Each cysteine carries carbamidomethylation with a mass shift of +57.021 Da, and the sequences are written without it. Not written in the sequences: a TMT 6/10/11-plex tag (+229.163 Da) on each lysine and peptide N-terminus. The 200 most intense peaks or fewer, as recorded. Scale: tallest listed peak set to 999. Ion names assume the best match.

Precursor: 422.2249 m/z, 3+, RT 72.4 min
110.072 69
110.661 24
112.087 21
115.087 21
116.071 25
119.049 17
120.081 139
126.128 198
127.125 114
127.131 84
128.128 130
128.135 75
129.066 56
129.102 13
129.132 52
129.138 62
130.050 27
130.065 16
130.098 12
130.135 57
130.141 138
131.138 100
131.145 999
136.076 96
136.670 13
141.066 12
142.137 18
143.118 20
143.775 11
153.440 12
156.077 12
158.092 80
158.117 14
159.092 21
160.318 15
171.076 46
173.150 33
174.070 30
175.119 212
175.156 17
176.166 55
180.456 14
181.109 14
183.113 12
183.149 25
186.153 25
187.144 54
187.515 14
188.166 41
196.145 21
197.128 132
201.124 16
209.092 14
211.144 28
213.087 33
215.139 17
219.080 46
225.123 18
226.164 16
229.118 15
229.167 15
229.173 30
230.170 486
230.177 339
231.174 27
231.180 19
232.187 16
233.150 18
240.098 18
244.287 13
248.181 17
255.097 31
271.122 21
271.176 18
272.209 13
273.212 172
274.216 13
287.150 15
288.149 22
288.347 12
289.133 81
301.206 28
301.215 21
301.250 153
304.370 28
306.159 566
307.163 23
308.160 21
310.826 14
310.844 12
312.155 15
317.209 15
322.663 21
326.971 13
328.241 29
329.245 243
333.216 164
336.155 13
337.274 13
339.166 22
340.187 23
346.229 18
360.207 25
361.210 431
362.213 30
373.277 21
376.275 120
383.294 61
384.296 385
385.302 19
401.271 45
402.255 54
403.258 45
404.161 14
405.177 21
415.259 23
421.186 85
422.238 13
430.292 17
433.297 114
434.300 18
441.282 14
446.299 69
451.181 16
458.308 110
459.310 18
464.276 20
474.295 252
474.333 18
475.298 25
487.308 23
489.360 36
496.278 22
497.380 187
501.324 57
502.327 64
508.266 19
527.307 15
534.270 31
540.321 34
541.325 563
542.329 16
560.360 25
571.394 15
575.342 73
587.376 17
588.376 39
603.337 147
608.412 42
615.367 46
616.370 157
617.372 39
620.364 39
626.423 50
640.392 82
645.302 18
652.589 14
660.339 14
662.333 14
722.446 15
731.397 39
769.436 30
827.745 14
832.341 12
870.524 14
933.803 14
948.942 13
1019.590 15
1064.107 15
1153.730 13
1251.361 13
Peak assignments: 175.119 [y1 +R] | 306.159 [y2 +M] | 534.270 [y4 +LD] | 662.333 [y5 +Q] | 361.210 [b1 +M] | 474.295 [b2 +L] | 603.337 [b3 +E] | 731.397 [b4 +Q] | 158.092 [y1-NH3] | 288.149 [y2-H2O] | 289.133 [y2-NH3] | 404.161 [y3-NH3] | 645.302 [y5-NH3] | 322.663 [y5-H2O++] | 333.216 [a1] | 446.299 [a2] | 575.342 [a3] | 112.087 [immonium R-NH3] | 230.170 [cleaved tag] | 126.128 [reporter ion] | 127.125 [reporter ion] | 127.131 [reporter ion] | 128.128 [reporter ion] | 128.135 [reporter ion] | 129.132 [reporter ion] | 129.138 [reporter ion] | 130.135 [reporter ion] | 130.141 [reporter ion] | 131.138 [reporter ion] | 131.145 [reporter ion] | 231.174 [cleaved tag isotope] | 307.163 [y2 isotope] | 362.213 [b1 isotope] | 475.298 [b2 isotope]
Sequence: MLEQLDMR
How sure: 0.99
PTMs: only the fixed ones | Explained intensity: 45% | Cleavages seen: 6 of 7 | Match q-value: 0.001 | Measured neutral mass: 1263.653 Da | Order not shown by the fragments: L5-D6

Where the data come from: The specimen is from Homo sapiens. enzyme=trypsin. Fragmentation: HCD; instrument: Q Exactive HF.